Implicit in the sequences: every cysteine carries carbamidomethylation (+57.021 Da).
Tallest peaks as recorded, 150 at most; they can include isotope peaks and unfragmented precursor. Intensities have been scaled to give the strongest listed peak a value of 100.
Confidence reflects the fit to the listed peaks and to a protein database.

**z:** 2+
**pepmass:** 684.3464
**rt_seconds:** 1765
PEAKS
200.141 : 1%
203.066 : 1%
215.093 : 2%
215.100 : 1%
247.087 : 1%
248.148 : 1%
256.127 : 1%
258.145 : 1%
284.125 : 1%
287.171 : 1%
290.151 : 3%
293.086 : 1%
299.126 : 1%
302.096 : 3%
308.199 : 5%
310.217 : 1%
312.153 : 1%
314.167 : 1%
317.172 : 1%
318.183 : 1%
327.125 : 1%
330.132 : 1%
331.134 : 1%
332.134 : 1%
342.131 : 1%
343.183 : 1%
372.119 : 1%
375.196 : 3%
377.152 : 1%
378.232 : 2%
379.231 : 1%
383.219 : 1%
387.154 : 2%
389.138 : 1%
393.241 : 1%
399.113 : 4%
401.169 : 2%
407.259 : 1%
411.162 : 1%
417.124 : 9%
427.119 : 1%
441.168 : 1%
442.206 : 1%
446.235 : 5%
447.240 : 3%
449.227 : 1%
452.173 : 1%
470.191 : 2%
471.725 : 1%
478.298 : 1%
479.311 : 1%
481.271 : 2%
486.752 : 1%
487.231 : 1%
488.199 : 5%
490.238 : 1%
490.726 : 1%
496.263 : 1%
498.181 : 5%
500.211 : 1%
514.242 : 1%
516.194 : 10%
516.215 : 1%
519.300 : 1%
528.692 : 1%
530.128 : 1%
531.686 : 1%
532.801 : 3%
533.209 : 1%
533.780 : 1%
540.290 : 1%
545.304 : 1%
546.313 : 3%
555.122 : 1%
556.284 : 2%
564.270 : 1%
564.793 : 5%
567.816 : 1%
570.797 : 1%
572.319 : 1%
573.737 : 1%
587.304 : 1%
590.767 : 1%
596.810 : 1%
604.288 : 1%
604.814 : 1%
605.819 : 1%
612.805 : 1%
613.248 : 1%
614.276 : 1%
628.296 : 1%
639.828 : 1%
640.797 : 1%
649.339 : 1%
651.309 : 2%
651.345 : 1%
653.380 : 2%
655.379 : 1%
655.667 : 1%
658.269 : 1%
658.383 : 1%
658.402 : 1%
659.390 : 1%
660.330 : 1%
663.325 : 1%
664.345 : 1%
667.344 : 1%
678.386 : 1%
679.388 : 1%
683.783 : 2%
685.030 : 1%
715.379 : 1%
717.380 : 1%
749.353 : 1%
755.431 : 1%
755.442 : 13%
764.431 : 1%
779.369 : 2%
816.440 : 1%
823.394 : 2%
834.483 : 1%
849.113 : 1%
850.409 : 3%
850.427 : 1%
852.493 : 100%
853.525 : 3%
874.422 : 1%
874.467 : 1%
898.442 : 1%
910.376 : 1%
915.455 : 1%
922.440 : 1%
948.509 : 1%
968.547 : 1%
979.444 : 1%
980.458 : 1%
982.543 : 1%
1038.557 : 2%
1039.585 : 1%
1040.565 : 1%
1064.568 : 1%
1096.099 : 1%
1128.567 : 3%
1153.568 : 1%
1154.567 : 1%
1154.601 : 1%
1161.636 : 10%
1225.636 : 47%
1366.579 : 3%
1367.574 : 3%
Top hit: VDDGEPPLVAAER
Chance of being right: 0.99
Mods: none
Formula: C58H94N16O22
Calculated mass: 1366.6729 Da
Intensity explained: 48%
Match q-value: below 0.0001
Protein match: Cation/multidrug efflux pump, AcrB family (acrB3, A0A0H3C7I8)
Protein positions: 414-426
Organism: Caulobacter vibrioides
Neutral mass: 1366.678 Da
Residues the ladder does not order: V1-D2, A11-R13
Interpreted peaks: 215.100 -> b2, 284.125 -> int(GEP), 302.096 -> int(DGE), 308.199 -> int(PPL), 330.132 -> b3, 375.196 -> y3, 387.154 -> b4, 417.124 -> int(DDGE), 446.235 -> y4, 478.298 -> int(PPLVA), 488.199 -> a5, 498.181 -> b5-18, 516.194 -> b5, 545.304 -> y5, 613.248 -> b6, 658.383 -> y6, 659.390 -> y6 isotope, 755.442 -> y7, 823.394 -> b8, 834.483 -> y8-18, 852.493 -> y8, 922.440 -> b9, 1038.557 -> y10, 1153.568 -> y11, 1154.567 -> y11 isotope
Further peaks fit a co-eluting peptide: AAFVEAQSELM[+15.9949]R (2+, m/z 684.34): 290.151 -> b3, 651.309 -> y5, 779.369 -> y6, 850.409 -> y7, 979.444 -> y8

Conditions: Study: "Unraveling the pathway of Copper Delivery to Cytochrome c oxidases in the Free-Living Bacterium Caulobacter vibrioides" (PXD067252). The analysed material came from Caulobacter vibrioides NA1000. The enzyme used for digestion was trypsin. Instrument for these spectra: timsTOF Pro.